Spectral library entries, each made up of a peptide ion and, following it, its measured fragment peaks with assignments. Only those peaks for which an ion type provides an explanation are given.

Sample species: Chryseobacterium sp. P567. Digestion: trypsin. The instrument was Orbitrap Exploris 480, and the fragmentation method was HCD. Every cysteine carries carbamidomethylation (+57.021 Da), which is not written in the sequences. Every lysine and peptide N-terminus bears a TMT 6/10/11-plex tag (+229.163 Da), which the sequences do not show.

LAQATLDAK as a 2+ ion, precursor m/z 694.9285
[230.170, 100] "intact tag"
[315.260, 16] "a1"
[343.254, 25] "b1"
[376.276, 35] "y1"
[414.292, 14] "b2"
[447.312, 30] "y2"
[542.351, 14] "b3"
[562.342, 6] "y3"
[585.396, 3] "a4"
[595.383, 4] "b4-H2O"
[613.388, 10] "b4"
[675.431, 3] "y4"
[685.930, 9] "precursor-H2O²⁺"
[686.417, 13] "precursor-NH3²⁺"
[714.437, 6] "b5"
[776.473, 6] "y5"
[847.511, 8] "y6"
[942.544, 16] "b7"
[975.566, 7] "y7"
[1013.584, 10] "b8"
[1046.614, 13] "y8"
Chance of being right: 99%

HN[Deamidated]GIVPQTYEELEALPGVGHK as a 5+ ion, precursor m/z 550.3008
[110.071, 28] "immonium H"
[136.076, 74] "immonium Y"
[230.170, 31] "intact tag"
[309.155, 20] "int PQT-H2O"
[314.171, 11] "int LEA"
[327.166, 16] "int PQT"
[363.728, 12] "y5²⁺"
[376.219, 12] "b5²⁺"
[376.276, 44] "y1"
[412.253, 94] "y6²⁺"
[468.794, 11] "y7²⁺"
[504.312, 14] "y8²⁺"
[513.334, 13] "y2"
[530.294, 10] "b8-H2O²⁺"
[539.277, 14] "b3"
[568.835, 12] "y9²⁺"
[570.356, 31] "y3"
[624.365, 10] "a4"
[652.361, 40] "b4"
[726.448, 10] "y5"
[751.429, 100] "b5"
[823.497, 49] "y6"
Chance of being right: 95%